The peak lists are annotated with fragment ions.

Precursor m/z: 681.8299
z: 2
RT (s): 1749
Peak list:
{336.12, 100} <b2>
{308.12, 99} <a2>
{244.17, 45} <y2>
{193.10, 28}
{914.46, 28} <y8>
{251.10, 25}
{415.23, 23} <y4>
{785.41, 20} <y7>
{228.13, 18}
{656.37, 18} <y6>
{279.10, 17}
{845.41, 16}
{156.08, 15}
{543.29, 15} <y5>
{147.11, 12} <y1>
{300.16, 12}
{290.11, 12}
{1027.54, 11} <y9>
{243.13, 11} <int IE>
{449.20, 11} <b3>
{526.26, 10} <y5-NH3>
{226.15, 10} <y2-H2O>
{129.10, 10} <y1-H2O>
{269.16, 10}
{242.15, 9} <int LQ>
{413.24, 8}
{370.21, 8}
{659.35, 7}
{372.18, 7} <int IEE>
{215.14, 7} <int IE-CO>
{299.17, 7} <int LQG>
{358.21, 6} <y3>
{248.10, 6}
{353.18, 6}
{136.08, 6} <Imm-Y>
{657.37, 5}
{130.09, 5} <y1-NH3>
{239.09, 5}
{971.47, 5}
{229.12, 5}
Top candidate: [Carbamidomethyl]-DYIEELQGNPK
Posterior probability: 0.65
Close rivals: D[Carbamidomethyl]YIEELQGNPK 0.10
Measured neutral mass: 1361.645 Da

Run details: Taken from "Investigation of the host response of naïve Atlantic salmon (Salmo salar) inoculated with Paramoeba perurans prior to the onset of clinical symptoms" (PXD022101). The origin of the sample is Salmo salar. The sample: material: blood serum. enzyme=trypsin. The spectra come from Q Exactive, and fragmentation was by HCD.